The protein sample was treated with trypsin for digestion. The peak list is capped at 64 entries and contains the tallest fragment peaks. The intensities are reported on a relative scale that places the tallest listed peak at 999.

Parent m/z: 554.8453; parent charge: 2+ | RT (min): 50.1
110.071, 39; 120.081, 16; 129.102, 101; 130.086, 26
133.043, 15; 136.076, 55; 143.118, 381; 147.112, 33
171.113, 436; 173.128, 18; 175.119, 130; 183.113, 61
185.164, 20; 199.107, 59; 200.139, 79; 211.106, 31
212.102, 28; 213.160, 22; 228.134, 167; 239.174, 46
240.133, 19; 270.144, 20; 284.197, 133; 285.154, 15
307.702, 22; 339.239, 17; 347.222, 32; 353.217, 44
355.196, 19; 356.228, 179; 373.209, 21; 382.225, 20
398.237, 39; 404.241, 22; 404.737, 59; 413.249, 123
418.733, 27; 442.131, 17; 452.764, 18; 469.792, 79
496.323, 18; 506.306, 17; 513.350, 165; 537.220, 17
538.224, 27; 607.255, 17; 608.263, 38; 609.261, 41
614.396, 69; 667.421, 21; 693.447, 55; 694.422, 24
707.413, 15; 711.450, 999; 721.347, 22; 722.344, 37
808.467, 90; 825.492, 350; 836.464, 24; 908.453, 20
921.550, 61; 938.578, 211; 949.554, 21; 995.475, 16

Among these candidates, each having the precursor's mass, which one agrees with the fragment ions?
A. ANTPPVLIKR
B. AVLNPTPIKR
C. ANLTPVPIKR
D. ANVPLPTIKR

Answer: B
Matched b and y fragment ions: 1 for A, 13 for B, 2 for C and 4 for D.

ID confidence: firm, 99%
Peak assignments: 143.118 [a2], 171.113 [b2], 175.119 [y1], 185.164 [int(VL-CO)], 199.107 [int(PT)], 200.139 [int(LN-CO)], 212.102 [int(NP)], 213.160 [int(VL)], 228.134 [int(LN)], 284.197 [b3], 307.702 [y5^2], 339.239 [int(PIK)], 347.222 [y6-H2O^2], 356.228 [y6^2], 398.237 [b4], 404.241 [y7-H2O^2], 404.737 [y7-NH3^2], 413.249 [y7^2], 469.792 [y8^2], 496.323 [y4-NH3], 513.350 [y4], 614.396 [y5], 694.422 [y6-NH3], 711.450 [y6], 808.467 [y7-NH3], 825.492 [y7], 921.550 [y8-NH3], 938.578 [y8]